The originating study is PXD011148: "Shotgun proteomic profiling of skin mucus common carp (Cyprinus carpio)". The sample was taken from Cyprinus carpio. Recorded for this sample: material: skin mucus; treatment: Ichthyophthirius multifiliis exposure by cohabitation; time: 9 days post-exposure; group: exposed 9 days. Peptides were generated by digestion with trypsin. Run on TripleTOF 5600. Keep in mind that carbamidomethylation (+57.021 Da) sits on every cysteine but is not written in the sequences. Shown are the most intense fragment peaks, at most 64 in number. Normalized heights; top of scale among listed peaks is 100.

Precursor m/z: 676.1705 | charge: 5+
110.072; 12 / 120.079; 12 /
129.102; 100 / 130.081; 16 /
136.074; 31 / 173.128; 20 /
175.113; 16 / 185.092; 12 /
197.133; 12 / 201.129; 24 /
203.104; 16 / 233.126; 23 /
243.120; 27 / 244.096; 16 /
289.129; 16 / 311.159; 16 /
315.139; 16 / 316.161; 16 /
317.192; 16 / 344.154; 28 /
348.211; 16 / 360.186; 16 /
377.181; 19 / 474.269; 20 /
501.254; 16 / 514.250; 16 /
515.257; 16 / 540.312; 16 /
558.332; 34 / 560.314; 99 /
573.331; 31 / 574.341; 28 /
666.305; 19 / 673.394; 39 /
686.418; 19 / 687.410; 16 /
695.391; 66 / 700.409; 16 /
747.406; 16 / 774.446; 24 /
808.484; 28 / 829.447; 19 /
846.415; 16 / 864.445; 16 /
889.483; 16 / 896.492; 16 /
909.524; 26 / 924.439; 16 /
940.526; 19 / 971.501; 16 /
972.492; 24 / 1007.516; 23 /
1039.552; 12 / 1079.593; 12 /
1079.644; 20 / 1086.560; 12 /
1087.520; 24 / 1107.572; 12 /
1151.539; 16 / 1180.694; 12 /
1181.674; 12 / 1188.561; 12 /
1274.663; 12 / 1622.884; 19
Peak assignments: 317.192 is y3 +AAR; 558.332 is y5 +QL; 695.391 is y6 +H; 808.484 is y7 +I; 909.524 is y8 +T; 1079.644 is y10 +GL; 540.312 is y10++; 1180.694 is y11 +T; 747.406 is y20+++; 896.492 is b8; 1007.516 is b9-NH3; 560.314 is b10-H2O++; 344.154 is internal TNQ; 377.181 is internal QFT; 110.072 is H immonium; 120.079 is F immonium
Ranked matches: {"LKDQPVTNQLQFTLKPTEDTGLTIHQLAAR": "probable"}
Elemental formula: C149H246N42O47
Calculated mass: 3375.8151 Da
Mass error: +0.3 ppm
Order taken from the database: L1-N8, Q9-L10, Q11-D19, G21-L22, Q26-L27, A28-R30